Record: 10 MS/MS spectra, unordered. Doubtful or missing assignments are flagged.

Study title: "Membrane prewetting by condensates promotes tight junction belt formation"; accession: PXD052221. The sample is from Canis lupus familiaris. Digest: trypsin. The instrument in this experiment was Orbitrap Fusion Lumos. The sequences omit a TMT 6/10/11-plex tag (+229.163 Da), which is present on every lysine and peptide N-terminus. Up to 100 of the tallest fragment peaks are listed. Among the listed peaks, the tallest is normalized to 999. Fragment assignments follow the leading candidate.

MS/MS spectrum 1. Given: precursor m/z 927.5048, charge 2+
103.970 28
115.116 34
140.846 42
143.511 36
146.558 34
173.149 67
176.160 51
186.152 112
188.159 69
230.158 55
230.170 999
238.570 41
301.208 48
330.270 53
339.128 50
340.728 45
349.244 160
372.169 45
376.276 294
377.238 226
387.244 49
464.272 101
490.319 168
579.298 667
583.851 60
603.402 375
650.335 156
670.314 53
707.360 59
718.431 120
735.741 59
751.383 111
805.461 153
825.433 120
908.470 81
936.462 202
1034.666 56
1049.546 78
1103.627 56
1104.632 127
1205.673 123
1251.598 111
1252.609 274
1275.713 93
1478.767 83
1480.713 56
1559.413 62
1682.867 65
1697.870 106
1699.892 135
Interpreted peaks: y1 +K = 376.276 | y2 +N = 490.319 | y3 +L = 603.402 | y4 +D = 718.431 | y5 +S = 805.461 | y8 +GQI = 1103.627 | y10 +AT = 1275.713 | b1 +F = 377.238 | b2 +S = 464.272 | b3 +D = 579.298 | b4 +A = 650.335 | b5 +T = 751.383 | b7 +GQ = 936.462 | b8 +I = 1049.546 | b10 +SD = 1251.598 | a1 = 349.244 | a7 = 908.470 | cleaved tag = 230.170
Possible peptides:
- FSDATGQISDLNK	very strong
PTMs: only the fixed ones

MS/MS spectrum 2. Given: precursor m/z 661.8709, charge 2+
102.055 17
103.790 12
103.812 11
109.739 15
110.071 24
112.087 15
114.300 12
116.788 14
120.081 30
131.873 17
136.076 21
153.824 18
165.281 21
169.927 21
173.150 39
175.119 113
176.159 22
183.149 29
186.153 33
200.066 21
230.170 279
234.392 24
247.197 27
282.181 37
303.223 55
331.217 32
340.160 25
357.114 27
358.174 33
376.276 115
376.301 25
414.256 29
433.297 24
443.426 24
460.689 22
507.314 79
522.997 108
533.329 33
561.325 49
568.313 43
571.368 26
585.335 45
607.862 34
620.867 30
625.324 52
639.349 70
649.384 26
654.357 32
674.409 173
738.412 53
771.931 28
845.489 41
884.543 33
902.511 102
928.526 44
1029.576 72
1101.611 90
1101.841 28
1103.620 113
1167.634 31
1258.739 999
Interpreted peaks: y1 +R = 175.119 | y5 = 585.335 | y7 +FL = 845.489 | b1 +T = 331.217 | b3 +M[+15.9949]F = 625.324 | b4 +L = 738.412 | y3-NH3 = 358.174 | y5-NH3 = 568.313 | y8-CH4SO = 928.526 | b2-CH4SO = 414.256 | b3-CH4SO = 561.325 | b4-CH4SO = 674.409 | b6-CH4SO = 884.543 | a1 = 303.223 | Imm-E = 102.055 | Imm-R-NH3 = 112.087 | Imm-F = 120.081 | cleaved tag = 230.170
Possible peptides:
- TM[+15.9949]FLPLAER	strong
PTMs: oxidation on M2

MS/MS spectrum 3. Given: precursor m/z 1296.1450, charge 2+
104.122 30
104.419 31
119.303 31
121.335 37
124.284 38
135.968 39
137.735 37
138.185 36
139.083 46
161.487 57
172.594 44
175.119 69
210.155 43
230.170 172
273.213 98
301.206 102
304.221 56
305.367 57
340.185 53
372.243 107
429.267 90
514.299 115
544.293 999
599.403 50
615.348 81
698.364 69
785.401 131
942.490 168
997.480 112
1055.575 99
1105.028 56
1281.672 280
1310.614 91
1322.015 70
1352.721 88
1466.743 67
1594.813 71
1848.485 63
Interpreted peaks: y1 +R = 175.119 | y4 +PIE = 514.299 | y5 +T = 615.348 | y8 +PTE = 942.490 | y9 +L = 1055.575 | y11 +PE = 1281.672 | y12 +A = 1352.721 | y14 +GG = 1466.743 | y15 +Q = 1594.813 | b1 +A = 301.206 | b2 +A = 372.243 | b3 +G = 429.267 | b4 +D = 544.293 | b6 +PG = 698.364 | b7 +S = 785.401 | b9 +PD = 997.480 | b13 = 1310.614 | a1 = 273.213 | int PEL = 340.185 | cleaved tag = 230.170
Possible peptides:
- AAGDPGSPDQGGAPELPTETPIER	very strong
PTMs: only the fixed ones

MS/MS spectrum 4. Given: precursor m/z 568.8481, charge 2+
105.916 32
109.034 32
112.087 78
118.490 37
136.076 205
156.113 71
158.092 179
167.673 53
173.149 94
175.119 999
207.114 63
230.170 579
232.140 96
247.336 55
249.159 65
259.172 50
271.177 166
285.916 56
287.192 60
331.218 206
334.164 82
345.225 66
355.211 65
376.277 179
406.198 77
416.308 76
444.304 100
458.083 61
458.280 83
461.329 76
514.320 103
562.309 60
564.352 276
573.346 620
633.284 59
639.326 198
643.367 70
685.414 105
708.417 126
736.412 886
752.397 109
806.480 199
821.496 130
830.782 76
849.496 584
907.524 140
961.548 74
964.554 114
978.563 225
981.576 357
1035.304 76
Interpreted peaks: y1 +R = 175.119 | y4 +YLL = 564.352 | y6 +LE = 806.480 | b1 +T = 331.218 | b2 +L = 444.304 | b3 +E = 573.346 | b4 +Y = 736.412 | b5 +L = 849.496 | y1-NH3 = 158.092 | y2-NH3 = 271.177 | a2 = 416.308 | a4 = 708.417 | a5 = 821.496 | int LEY = 406.198 | Imm-R-NH3 = 112.087 | Imm-Y = 136.076 | cleaved tag = 230.170
Possible peptides:
- TLEYLLR	moderate
- TLEYLIR	very weak
Leucine and isoleucine cannot be told apart here.

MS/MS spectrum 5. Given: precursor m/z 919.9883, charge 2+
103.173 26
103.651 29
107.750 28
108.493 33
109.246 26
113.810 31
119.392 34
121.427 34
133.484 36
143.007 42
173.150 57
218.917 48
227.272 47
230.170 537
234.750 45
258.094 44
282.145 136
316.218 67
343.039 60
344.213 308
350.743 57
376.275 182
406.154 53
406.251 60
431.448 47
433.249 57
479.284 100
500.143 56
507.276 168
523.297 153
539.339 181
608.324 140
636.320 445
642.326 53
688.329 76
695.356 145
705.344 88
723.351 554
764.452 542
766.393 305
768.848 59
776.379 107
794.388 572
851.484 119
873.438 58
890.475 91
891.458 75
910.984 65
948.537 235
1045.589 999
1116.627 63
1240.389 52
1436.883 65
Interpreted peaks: y1 +K = 376.275 | y2 +Y = 539.339 | y4 +PQ = 764.452 | y5 +S = 851.484 | y6 +P = 948.537 | y7 +P = 1045.589 | y7++ = 523.297 | y8 +A = 1116.627 | b1 +N = 344.213 | b2 +Y = 507.276 | b3 +E = 636.320 | b4 +S = 723.351 | b5 +A = 794.388 | b4-H2O = 705.344 | b5-H2O = 776.379 | b6-H2O = 873.438 | a1 = 316.218 | a2 = 479.284 | a3 = 608.324 | a4 = 695.356 | a5 = 766.393 | prec-H2O++ = 910.984 | int PPS = 282.145 | cleaved tag = 230.170
Possible peptides:
- NYESAPPSPQYK	very strong
PTMs: only the fixed ones

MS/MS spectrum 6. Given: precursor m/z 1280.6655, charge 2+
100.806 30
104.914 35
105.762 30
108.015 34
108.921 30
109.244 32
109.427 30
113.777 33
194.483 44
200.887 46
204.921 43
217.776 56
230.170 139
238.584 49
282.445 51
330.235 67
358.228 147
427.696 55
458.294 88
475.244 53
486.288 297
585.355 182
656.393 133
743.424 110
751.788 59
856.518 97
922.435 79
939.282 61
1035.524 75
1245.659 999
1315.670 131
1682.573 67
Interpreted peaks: y8 = 922.435 | y9 +L = 1035.524 | y11 +PI = 1245.659 | b1 +Q = 358.228 | b2 +Q = 486.288 | b3 +V = 585.355 | b4 +A = 656.393 | b5 +S = 743.424 | b6 +L = 856.518 | b10 = 1315.670 | a1 = 330.235 | a2 = 458.294 | cleaved tag = 230.170
Possible peptides:
- QQVASLETNDPILGFQATNER	strong
PTMs: only the fixed ones

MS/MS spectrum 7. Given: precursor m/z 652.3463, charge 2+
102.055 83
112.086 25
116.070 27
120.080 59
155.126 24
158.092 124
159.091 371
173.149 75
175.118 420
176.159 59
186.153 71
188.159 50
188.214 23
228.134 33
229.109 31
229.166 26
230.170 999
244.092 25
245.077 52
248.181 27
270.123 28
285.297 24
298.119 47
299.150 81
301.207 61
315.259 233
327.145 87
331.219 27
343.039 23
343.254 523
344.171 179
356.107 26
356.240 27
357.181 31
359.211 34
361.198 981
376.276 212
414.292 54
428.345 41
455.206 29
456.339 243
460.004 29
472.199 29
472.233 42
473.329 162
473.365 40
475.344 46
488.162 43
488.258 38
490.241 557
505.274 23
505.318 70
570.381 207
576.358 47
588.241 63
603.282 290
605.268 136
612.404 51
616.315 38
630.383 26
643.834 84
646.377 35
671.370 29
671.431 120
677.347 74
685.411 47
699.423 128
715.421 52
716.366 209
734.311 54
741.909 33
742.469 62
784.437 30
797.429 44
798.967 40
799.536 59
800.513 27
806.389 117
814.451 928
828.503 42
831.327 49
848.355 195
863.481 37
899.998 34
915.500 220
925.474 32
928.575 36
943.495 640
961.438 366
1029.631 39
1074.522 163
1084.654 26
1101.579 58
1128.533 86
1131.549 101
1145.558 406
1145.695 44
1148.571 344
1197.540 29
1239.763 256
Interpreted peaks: y1 +R = 175.118 | y2 +W = 361.198 | y3 +E = 490.241 | y4 +D = 605.268 | y5 +E = 734.311 | y6 +N = 848.355 | y7 +I = 961.438 | b1 +L = 343.254 | b2 +I = 456.339 | b3 +N = 570.381 | b4 +E = 699.423 | b5 +D = 814.451 | b6 +E = 943.495 | y1-NH3 = 158.092 | y2-NH3 = 344.171 | y3-H2O = 472.233 | y4-NH3 = 588.241 | y6-NH3 = 831.327 | b5-NH3 = 797.429 | b6-H2O = 925.474 | a1 = 315.259 | a2 = 428.345 | a4 = 671.431 | a6 = 915.500 | prec-NH3++ = 643.834 | int IN = 228.134 | int NE = 244.092 | int ED = 245.077 | int NEDE = 488.162 | Imm-E = 102.055 | Imm-R-NH3 = 112.086 | Imm-W = 159.091 | cleaved tag = 230.170
Possible peptides:
- LINEDEWR	very strong
PTMs: only the fixed ones

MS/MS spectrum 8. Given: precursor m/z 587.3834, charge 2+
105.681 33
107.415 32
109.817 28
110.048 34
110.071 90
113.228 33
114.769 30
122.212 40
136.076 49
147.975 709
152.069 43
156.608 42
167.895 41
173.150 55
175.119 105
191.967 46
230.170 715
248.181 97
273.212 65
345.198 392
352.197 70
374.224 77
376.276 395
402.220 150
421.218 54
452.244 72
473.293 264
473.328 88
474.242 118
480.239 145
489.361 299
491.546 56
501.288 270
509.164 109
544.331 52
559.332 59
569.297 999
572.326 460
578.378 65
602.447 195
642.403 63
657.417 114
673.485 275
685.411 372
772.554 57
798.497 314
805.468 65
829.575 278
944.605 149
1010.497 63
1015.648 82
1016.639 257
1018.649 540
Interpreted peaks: y1 +K = 376.276 | y2 +L = 489.361 | y3 +L = 602.447 | y4 +A = 673.485 | y5 +V = 772.554 | y6 +G = 829.575 | b1 +D = 345.198 | b2 +G = 402.220 | b3 +V = 501.288 | b4 +A = 572.326 | b5 +L = 685.411 | b6 +L = 798.497 | a2 = 374.224 | a3 = 473.293 | a4 = 544.331 | a5 = 657.417 | prec-H2O++ = 578.378 | cleaved tag = 230.170
Possible peptides:
- DGVALLK	very strong
PTMs: only the fixed ones

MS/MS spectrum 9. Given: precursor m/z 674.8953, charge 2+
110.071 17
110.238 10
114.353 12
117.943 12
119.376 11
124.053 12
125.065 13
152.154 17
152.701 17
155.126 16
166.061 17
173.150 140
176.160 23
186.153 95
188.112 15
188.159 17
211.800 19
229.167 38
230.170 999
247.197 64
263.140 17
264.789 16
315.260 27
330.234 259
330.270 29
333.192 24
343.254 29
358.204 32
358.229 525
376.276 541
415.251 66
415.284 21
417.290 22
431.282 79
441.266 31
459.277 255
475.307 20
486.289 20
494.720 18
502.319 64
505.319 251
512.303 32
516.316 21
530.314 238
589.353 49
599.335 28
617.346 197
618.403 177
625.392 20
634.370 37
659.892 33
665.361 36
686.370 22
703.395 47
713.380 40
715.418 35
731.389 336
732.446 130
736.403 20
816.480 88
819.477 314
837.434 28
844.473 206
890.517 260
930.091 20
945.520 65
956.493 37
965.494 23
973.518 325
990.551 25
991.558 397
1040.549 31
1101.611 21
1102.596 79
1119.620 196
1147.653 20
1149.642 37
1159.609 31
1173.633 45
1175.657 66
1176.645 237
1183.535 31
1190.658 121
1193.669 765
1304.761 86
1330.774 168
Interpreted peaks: y1 +K = 376.276 | y2 +E = 505.319 | y3 +L = 618.403 | y4 +N = 732.446 | y5 +S = 819.477 | y6 +A = 890.517 | y7 +T = 991.558 | b1 +Q = 358.229 | b2 +T = 459.277 | b3 +A = 530.314 | b4 +S = 617.346 | b5 +N = 731.389 | b6 +L = 844.473 | b7 +E = 973.518 | y4-NH3 = 715.418 | b2-H2O = 441.266 | b3-H2O = 512.303 | b4-H2O = 599.335 | b5-H2O = 713.380 | b7-NH3 = 956.493 | a1 = 330.234 | a2 = 431.282 | a3 = 502.319 | a4 = 589.353 | a5 = 703.395 | a6 = 816.480 | a7 = 945.520 | cleaved tag = 230.170
Possible peptides:
- QTASNLEK	very strong
PTMs: only the fixed ones

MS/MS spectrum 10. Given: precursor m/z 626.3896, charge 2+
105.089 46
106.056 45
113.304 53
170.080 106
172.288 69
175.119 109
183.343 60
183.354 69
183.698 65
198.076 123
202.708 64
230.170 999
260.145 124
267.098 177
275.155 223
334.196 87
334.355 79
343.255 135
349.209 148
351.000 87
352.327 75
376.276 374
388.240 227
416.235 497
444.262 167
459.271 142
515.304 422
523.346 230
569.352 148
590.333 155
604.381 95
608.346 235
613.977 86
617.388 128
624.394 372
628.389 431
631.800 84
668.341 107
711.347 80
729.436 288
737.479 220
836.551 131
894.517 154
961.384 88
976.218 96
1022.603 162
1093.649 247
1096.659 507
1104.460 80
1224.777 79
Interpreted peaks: y1 +K = 376.276 | y2 +F = 523.346 | y3 +T = 624.394 | y4 +L = 737.479 | y5 +V = 836.551 | b2 +GE = 416.235 | b3 +V = 515.304 | b4 +L = 628.389 | b5 +T = 729.436 | a2 = 388.240 | prec-H2O++ = 617.388 | cleaved tag = 230.170
Possible peptides:
- GEVLTFK	very strong
PTMs: only the fixed ones